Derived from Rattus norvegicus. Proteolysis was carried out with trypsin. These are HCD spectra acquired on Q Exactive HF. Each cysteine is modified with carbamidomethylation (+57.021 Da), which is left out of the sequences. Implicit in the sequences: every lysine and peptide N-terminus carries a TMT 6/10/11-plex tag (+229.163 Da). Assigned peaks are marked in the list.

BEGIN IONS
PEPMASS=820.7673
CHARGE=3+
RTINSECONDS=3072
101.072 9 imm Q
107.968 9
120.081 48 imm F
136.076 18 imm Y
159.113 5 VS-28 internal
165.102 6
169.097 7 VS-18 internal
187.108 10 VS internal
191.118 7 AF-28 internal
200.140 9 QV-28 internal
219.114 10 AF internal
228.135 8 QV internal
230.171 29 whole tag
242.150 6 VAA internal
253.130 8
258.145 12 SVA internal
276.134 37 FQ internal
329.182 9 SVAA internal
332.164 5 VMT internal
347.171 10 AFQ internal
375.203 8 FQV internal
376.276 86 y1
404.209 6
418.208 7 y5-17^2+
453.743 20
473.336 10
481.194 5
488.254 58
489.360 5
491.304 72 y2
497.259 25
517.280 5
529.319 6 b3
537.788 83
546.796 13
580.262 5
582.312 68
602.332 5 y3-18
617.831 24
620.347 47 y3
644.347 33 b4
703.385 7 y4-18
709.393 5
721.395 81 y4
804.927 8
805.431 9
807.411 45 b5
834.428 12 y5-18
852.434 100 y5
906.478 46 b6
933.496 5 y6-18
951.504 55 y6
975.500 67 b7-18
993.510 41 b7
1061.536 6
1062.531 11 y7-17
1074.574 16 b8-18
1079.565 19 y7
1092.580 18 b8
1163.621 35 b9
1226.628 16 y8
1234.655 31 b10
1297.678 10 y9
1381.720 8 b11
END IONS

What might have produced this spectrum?
VAEDYVSVAAFQVMTEDK
Confidence: 0.99
Alternative assignments: nothing close

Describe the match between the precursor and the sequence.
The calculated m/z equals 820.7626; accordingly, the error equals +5.7 ppm.

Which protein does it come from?
Ras-related protein Rab-24 (Rab24, A6KAU5), residues 168 to 185.

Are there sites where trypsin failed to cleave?
None were missed.